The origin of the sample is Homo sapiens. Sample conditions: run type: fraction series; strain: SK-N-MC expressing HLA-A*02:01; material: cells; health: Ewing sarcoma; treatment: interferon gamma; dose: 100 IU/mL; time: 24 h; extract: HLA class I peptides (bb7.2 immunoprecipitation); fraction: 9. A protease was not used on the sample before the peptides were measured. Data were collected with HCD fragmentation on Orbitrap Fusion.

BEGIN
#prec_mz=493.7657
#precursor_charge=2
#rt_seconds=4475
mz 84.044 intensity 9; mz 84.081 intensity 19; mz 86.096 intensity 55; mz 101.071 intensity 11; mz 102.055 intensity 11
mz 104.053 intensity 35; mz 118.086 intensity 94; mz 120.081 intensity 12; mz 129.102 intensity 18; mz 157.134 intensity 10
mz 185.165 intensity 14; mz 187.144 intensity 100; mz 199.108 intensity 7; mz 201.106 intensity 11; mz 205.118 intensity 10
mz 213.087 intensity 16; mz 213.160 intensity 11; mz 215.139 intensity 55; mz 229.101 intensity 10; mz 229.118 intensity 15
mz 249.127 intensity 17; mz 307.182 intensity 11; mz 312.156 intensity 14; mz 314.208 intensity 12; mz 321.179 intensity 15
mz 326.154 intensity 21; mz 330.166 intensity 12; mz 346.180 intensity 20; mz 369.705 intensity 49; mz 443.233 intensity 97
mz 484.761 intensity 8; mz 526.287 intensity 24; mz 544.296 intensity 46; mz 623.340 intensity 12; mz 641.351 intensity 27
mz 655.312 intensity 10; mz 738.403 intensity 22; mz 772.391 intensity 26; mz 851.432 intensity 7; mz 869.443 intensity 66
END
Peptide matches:
1. TIVETPPMV [99%]
Modified residues: none | Elemental formula: C44H75N9O14S | Bond coverage: 6 of 8 | Protein match: Large ribosomal subunit protein uL3 (RPL3, P39023) | Measured neutral mass: 985.517 Da | Residues whose order the peaks leave open: T1-I2, E4-T5
Identified fragments:
- immonium E-H2O, 84.044
- immonium L/I, 86.096
- immonium E, 102.055
- immonium M, 104.053
- y1, 118.086
- int(IV-CO), 185.165
- a2, 187.144
- int(TP), 199.108
- int(PM-CO), 201.106
- int(IV), 213.160
- b2, 215.139
- int(PM), 229.101
- int(VE), 229.118
- y2, 249.127
- int(VET-H2O), 312.156
- b3, 314.208
- int(PPM), 326.154
- int(VET), 330.166
- y3, 346.180
- y4, 443.233
- parent-H2O^2, 484.761
- b5-H2O, 526.287
- b5, 544.296
- b6-H2O, 623.340
- b6, 641.351
- y6-H2O, 655.312
- b7, 738.403
- y7, 772.391
- b8-H2O, 851.432
- b8, 869.443